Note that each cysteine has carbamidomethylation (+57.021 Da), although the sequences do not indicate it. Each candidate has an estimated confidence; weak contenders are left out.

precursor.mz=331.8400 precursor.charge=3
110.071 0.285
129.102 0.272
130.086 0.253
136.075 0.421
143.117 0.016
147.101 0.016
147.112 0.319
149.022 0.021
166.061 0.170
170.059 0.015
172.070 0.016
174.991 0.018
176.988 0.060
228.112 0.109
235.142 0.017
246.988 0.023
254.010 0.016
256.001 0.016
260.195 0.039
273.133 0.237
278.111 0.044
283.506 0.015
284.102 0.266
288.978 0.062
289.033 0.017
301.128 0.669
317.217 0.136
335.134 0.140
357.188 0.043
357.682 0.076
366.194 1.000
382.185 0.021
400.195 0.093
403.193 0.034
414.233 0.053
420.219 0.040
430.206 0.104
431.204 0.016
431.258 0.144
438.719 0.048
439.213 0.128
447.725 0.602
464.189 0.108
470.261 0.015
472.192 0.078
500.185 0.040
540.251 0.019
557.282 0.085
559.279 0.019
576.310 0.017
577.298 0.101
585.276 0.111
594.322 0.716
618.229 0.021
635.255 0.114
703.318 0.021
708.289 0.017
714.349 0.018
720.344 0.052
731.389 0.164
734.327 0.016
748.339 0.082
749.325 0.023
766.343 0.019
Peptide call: VYHYNGLK
Estimated confidence: 90%
Chemical formula: C47H68N12O12
Calculated mass: 992.5080 Da
Precursor mass error: -9.8 ppm
Bonds covered: 7 of 7
Organism: Homo sapiens
Order not shown by the fragments: none
Interpreted peaks: 147.112 = y1 | 260.195 = y2 | 317.217 = y3 | 431.258 = y4 | 594.322 = y5 | 366.194 = y6²⁺ | 447.725 = y7²⁺ | 400.195 = b3 | 734.327 = b6 | 129.102 = y1-H2O | 130.086 = y1-NH3 | 414.233 = y4-NH3 | 577.298 = y5-NH3 | 714.349 = y6-NH3 | 357.682 = y6-NH3²⁺ | 439.213 = y7-NH3²⁺ | 382.185 = b3-H2O | 235.142 = a2 | 172.070 = internal-NG | 273.133 = internal-YH-CO | 278.111 = internal-YN | 301.128 = internal-YH | 335.134 = internal-YNG | 464.189 = internal-YHY | 472.192 = internal-HYNG | 110.071 = imm. H | 136.075 = imm. Y

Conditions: The sample was sourced from Homo sapiens. Fragmentation: HCD.